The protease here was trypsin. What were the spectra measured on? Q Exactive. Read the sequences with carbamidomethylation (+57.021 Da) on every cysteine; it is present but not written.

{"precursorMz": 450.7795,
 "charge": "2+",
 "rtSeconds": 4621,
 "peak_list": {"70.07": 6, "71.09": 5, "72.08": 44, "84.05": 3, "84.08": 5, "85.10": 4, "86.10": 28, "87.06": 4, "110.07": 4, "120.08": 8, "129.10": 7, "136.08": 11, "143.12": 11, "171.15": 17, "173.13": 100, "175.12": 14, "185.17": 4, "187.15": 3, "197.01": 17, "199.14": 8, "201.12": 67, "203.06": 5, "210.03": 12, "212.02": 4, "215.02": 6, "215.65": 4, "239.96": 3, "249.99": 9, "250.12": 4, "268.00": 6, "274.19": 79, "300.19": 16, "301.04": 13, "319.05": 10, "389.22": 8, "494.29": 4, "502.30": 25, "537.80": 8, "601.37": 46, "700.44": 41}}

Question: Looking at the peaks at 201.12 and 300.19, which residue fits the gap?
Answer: That is a gap of 99.07, so it matches valine (V) (residue mass 99.07).

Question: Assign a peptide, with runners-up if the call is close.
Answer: SLVVIDVR
Posterior probability: 0.99
Close rivals: nothing close

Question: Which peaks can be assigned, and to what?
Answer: y1 175.12, y2 274.19, y3 389.22, y4 502.30, y5 601.37, y6 700.44, b2 201.12, b3 300.19, a2 173.13, int(VV-CO) 171.15, int(VV) 199.14, immonium V 72.08, immonium L/I 86.10

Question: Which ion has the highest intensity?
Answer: mz=173.13; ion=a2; description=the first 2 residues (SL), charge 1+, minus CO

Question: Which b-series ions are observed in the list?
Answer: b2 and b3.

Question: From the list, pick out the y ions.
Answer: y1, y2, y3, y4, y5 and y6.

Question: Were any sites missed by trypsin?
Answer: No.